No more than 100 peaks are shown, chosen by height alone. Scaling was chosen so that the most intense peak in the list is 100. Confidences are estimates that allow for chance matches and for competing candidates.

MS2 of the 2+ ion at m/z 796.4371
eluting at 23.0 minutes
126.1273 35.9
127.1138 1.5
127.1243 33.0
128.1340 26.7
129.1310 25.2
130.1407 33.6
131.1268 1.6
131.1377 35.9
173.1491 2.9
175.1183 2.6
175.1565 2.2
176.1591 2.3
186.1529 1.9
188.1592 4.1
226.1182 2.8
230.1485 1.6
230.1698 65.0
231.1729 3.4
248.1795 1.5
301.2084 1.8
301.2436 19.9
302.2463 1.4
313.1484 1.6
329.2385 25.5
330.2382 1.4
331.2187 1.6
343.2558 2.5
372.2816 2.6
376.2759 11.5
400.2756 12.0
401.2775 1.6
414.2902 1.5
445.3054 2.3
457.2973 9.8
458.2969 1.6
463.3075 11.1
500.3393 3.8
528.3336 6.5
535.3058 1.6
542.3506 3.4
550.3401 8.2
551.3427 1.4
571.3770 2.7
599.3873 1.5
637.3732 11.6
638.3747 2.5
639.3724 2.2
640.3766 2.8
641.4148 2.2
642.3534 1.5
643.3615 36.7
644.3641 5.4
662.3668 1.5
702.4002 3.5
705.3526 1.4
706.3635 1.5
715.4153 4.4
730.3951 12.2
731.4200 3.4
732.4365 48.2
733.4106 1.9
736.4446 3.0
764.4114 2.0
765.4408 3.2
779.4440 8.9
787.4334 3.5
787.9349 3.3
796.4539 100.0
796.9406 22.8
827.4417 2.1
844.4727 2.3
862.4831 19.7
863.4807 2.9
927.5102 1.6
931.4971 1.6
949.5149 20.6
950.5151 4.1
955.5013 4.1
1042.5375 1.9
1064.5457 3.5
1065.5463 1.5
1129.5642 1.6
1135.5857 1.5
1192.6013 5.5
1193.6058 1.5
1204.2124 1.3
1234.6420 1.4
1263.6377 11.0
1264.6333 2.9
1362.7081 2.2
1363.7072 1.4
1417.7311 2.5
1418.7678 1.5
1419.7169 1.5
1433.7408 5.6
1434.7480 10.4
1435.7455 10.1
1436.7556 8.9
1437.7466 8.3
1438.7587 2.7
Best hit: (tmt)-VAGADSPQSSSK(tmt)
ID confidence: confident, 99%
Runners-up: -
PTMs: a TMT 6/10/11-plex tag on the N-terminus and a TMT 6/10/11-plex tag on K12
Formula: C61[13C]8H116N16[15N]2O24
Monoisotopic mass: 1590.8619 Da
Precursor error: -1.4 ppm
Intensity explained: 64%
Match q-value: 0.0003
Protein's organism: Mus musculus
Neutral mass: 1590.860 Da
Stretches of unproven order: none
Assignments:
* 376.2759 = y1
* 463.3075 = y2
* 550.3401 = y3
* 637.3732 = y4
* 862.4831 = y6
* 949.5149 = y7
* 1064.5457 = y8
* 1135.5857 = y9
* 1192.6013 = y10
* 1263.6377 = y11
* 329.2385 = b1
* 400.2756 = b2
* 457.2973 = b3
* 528.3336 = b4
* 643.3615 = b5
* 730.3951 = b6
* 827.4417 = b7
* 955.5013 = b8
* 1042.5375 = b9
* 1129.5642 = b10
* 844.4727 = y6-H2O
* 931.4971 = y7-H2O
* 301.2436 = a1
* 372.2816 = a2
* 500.3393 = a4
* 702.4002 = a6
* 927.5102 = a8
* 787.4334 = parent-H2O++
* 226.1182 = internal PQ
* 313.1484 = internal SPQ
* 230.1698 = intact tag
* 126.1273 = tag reporter
* 127.1243 = tag reporter
* 128.1340 = tag reporter
* 129.1310 = tag reporter
* 130.1407 = tag reporter
* 131.1377 = tag reporter
* 231.1729 = intact tag 13C
* 302.2463 = a1 13C
* 401.2775 = b2 13C
* 458.2969 = b3 13C
* 551.3427 = y3 13C
* 638.3747 = y4 13C
* 644.3641 = b5 13C
* 787.9349 = parent-H2O++ 13C
* 863.4807 = y6 13C
* 950.5151 = y7 13C
* 1065.5463 = y8 13C
* 1193.6058 = y10 13C
* 1264.6333 = y11 13C

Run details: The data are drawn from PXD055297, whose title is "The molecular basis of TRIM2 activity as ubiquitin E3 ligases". The study covers Homo sapiens and Mus musculus. The sample: method: TMT isobaric labelling, high pH reversed-phase fractionation, nanoLC-MS/MS DDA; fraction: fraction 10. The proteins were cleaved with trypsin. Fragment ions were generated by HCD.